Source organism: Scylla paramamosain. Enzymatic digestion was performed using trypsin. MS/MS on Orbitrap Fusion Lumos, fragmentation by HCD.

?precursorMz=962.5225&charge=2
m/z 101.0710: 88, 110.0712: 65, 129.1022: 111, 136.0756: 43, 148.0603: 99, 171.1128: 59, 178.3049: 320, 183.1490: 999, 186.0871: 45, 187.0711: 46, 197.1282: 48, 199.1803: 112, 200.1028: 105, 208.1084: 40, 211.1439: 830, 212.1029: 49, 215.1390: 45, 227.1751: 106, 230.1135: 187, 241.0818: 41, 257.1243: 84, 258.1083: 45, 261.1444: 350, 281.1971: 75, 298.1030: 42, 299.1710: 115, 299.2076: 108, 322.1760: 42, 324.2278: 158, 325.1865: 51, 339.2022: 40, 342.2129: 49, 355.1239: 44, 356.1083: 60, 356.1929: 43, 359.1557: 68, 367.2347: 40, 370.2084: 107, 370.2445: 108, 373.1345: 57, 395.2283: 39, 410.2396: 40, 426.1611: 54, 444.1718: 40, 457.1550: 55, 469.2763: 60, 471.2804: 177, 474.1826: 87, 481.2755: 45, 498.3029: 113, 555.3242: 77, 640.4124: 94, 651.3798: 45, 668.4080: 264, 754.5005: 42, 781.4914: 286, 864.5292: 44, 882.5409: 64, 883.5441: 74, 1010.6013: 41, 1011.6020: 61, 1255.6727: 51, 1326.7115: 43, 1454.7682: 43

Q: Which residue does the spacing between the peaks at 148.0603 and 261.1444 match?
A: For a gap of 113.0841, the match is leucine or isoleucine (L/I), with residue mass 113.0841.

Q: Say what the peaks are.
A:
| m/z | ion |
|---|---|
| 101.0710 | imm(Q) |
| 148.0603 | y1 |
| 257.1243 | internal AQG |
| 261.1444 | y2 |
| 281.1971 | b3-H2O |
| 299.1710 | internal VAQ |
| 299.2076 | b3 |
| 324.2278 | internal PLL |
| 339.2022 | internal QPL |
| 355.1239 | internal QED-H2O |
| 356.1929 | internal VAQG |
| 359.1557 | internal TQE |
| 370.2084 | internal AVAQ |
| 370.2445 | b4 |
| 373.1345 | internal QED |
| 410.2396 | internal AQPL |
| 444.1718 | internal QEDA |
| 471.2804 | y4 |
| 474.1826 | internal TQED |
| 481.2755 | b5-NH3 |
| 498.3029 | b5 |
| 555.3242 | b6 |
| 640.4124 | a7 |
| 651.3798 | b7-NH3 |
| 668.4080 | b7 |
| 781.4914 | b8 |
| 864.5292 | b9-H2O |
| 882.5409 | b9 |
| 1010.6013 | b10 |

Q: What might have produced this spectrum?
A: KAVAQGLITQEDAQPLLE
Assignment confidence: high
Also possible: none

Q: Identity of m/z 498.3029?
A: The peak at m/z 498.3029 is assigned to b5, which represents the first 5 residues (KAVAQ), charge 1+.

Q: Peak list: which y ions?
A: y1, y2 and y4.

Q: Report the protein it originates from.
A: Antilipopolysaccharide factor 2 (O3P69_002060, E7CN59), residues 98 to 115; number of other genes with the same peptide: 1.